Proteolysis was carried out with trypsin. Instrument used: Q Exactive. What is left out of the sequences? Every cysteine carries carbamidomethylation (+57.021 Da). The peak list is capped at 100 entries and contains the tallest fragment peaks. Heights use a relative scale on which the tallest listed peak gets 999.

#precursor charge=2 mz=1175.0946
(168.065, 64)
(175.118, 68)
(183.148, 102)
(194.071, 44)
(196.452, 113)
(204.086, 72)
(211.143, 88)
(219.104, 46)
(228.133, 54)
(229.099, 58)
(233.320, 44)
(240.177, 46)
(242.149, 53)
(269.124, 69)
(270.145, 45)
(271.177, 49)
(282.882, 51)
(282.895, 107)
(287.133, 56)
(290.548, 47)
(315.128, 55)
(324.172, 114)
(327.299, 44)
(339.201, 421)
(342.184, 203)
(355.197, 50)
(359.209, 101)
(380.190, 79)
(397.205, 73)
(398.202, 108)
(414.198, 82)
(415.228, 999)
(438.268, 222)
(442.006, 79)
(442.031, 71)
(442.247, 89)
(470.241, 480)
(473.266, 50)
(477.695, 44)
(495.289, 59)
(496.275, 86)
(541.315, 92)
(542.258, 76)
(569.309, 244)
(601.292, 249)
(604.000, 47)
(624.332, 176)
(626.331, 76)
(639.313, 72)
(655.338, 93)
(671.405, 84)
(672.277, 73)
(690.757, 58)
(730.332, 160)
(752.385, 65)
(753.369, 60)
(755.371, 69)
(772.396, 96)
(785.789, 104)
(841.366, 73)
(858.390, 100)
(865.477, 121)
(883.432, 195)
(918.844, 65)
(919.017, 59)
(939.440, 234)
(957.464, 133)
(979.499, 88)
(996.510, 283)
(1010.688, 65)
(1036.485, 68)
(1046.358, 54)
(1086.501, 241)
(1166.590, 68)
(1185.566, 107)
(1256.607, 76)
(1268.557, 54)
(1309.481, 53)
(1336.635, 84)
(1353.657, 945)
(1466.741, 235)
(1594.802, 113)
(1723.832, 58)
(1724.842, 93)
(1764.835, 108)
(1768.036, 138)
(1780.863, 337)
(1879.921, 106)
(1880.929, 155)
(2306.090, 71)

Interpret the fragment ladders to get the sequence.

Precursor (2+) at m/z 1175.0946: neutral mass 2348.175 Da.

y series, read from the C-terminus, beginning at water plus a proton (19.018):
y(n) 415.228: +396.210 = an unassigned stretch
y(n) 601.292: +186.064 = a gap consistent with W, or A + D, or E + G
y(n) 730.332: +129.040 = E
y(n) 858.390: +128.058 = Q
y(n) 957.464: +99.074 = V
y(n) 1086.501: +129.037 = E
y(n) 1185.566: +99.065 = V
y(n) 1256.607: +71.041 = A
y(n) 1353.657: +97.050 = P
y(n) 1466.741: +113.084 = L/I
y(n) 1594.802: +128.061 = Q
y(n) 1723.832: +129.030 = E
y(n) 1780.863: +57.031 = G
y(n) 1879.921: +99.058 = V
Delta (MH+ - last y): 469.26 = an unassigned stretch

b series, N-terminal end first, starting from the mass of a proton (1.007):
b2 229.099: +228.092 = a gap consistent with D + L/I, or E + V, or M + P, or N + N
b3 342.184: +113.085 = L/I
b4 470.241: +128.057 = Q
b5 569.309: +99.068 = V
b6 626.331: +57.022 = G
b7 755.371: +129.040 = E
b8 883.432: +128.061 = Q
b9 996.510: +113.078 = L/I

Combined: <gap 228.092>LQVGEQLPAVEVQE<gap 186.064><gap 396.210>. These steps give only the mass of each gap. Any L could be I.

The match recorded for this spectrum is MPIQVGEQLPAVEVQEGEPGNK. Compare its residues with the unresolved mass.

Gap 228.092 -> MP (228.093)
Gap 186.064 -> GE (186.064)
Gap 396.210 -> PGNK (396.212)
The peptide's calculated mass is 2348.168 Da.

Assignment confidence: 0.99
Peak labels: int. PI-28 = 183.15, int. PI = 211.14, int. QV = 228.13, b2 = 229.10, int. IQ = 242.15, int. PGN = 269.12, int. GEQ = 315.13, b3-18 = 324.17, int. PIQ = 339.20, b3 = 342.18, int. PAVE = 397.21, y4-17 = 398.20, int. QVGE = 414.20, y4 = 415.23, int. PIQV = 438.27, a4 = 442.25, b4 = 470.24, int. PIQVG = 495.29, int. PAVEV = 496.28, a5 = 541.32, b5 = 569.31, y6 = 601.29, int. PIQVGE = 624.33, b6 = 626.33, y7 = 730.33, b7 = 755.37, y8-17 = 841.37, y8 = 858.39, b8 = 883.43, y9-18 = 939.44, y9 = 957.46, b9 = 996.51, y10 = 1086.50, y11 = 1185.57, y12 = 1256.61, y13-17 = 1336.64, y13 = 1353.66, y14 = 1466.74, y15 = 1594.80, y16 = 1723.83, y16+i = 1724.84, y17 = 1780.86, y18 = 1879.92, y18+i = 1880.93